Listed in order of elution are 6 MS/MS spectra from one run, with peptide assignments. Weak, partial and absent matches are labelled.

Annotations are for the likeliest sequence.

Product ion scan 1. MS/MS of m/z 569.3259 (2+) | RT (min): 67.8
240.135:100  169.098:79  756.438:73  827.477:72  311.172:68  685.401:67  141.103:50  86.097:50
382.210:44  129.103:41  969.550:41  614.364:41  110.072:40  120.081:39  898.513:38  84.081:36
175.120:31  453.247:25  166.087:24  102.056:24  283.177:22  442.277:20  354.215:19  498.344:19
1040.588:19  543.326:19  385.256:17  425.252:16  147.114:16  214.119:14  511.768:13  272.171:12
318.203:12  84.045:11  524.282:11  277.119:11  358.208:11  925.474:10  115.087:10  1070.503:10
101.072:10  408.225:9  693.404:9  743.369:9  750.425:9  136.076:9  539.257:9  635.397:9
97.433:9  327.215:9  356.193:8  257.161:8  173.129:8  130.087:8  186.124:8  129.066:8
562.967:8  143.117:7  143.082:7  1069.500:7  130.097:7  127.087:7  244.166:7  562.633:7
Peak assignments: none made
Assignment: unknown

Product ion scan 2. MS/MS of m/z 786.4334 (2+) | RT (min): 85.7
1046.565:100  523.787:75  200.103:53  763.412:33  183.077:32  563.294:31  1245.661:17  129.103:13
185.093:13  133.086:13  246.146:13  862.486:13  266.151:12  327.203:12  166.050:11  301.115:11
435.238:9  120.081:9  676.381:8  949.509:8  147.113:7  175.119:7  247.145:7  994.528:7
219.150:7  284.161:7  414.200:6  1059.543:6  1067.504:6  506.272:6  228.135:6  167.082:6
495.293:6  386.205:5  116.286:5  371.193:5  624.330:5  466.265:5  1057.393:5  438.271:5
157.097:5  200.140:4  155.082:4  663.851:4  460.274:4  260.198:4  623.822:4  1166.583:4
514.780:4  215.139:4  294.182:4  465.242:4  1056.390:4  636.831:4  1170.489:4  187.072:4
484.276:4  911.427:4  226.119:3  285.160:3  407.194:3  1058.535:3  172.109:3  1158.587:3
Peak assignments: none made
Assignment: unidentified

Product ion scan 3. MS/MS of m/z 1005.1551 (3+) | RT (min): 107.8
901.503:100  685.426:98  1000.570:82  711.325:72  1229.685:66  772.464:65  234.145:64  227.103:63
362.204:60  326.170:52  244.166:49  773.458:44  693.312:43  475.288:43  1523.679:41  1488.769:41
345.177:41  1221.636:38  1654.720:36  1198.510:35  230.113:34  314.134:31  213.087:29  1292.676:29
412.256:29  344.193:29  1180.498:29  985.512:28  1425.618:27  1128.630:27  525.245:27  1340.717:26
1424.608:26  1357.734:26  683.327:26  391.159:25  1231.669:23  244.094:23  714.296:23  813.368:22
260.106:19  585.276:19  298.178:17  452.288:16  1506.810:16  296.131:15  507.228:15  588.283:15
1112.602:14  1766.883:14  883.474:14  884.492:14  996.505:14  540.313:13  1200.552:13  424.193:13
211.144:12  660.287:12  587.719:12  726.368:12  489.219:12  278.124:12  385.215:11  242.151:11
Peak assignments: none made
Assignment: unassigned

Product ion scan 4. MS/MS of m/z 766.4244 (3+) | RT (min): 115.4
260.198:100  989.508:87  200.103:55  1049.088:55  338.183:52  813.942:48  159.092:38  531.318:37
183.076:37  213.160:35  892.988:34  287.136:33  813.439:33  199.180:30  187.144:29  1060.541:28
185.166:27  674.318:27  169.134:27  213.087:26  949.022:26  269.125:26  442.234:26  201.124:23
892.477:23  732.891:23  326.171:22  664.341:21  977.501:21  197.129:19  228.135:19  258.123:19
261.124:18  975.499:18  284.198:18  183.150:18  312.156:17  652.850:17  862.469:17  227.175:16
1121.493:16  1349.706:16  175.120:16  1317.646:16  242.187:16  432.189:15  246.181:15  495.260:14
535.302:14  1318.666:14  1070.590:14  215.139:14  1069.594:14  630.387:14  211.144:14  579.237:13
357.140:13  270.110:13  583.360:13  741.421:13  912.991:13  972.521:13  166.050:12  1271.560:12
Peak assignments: none made
Assignment: unassigned

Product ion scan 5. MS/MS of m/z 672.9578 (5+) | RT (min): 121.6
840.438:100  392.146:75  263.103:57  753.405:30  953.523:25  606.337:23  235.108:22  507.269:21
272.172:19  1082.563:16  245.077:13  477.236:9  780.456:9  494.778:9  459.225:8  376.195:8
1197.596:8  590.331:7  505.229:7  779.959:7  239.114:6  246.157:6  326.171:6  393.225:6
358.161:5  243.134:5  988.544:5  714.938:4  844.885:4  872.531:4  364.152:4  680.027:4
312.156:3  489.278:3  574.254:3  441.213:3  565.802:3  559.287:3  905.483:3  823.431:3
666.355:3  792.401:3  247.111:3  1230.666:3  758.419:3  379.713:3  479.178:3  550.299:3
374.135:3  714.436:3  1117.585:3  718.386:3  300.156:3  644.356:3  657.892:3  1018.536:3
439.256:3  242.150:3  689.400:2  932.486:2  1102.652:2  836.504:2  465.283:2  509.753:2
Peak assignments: none made
Assignment: no confident match

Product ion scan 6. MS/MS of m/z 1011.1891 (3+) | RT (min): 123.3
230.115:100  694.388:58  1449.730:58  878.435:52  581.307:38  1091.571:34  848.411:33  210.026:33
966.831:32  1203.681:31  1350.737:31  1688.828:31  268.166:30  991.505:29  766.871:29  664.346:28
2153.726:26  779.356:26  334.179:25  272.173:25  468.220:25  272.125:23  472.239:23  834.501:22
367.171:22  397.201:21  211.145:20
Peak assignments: none made
Assignment: unidentified

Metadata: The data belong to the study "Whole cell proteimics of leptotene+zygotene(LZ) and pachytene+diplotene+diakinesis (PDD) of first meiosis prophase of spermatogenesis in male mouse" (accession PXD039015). Sample origin: Mus musculus. Peptides were generated by digestion with trypsin. Instrument and fragmentation method: Q Exactive Plus, HCD.